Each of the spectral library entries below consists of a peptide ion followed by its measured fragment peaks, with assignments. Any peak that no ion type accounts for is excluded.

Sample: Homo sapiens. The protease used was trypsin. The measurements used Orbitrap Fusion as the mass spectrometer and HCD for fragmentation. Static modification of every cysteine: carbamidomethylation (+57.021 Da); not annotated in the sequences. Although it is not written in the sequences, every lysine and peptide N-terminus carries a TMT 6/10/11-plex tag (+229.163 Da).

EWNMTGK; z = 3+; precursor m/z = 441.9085
[159.092, 0.081] <imm(W)>
[230.170, 1.000] <whole tag>
[331.213, 0.087] <a1>
[359.210, 0.380] <b1>
[376.275, 0.604] <y1>
[433.296, 0.800] <y2>
[517.295, 0.066] <a2>
[534.344, 0.353] <y3>
[545.291, 0.183] <b2>
[631.339, 0.137] <a3>
[647.378, 0.037] <y4-H2O>
[659.331, 0.469] <b3>
[790.378, 0.052] <b4>
How sure: 99%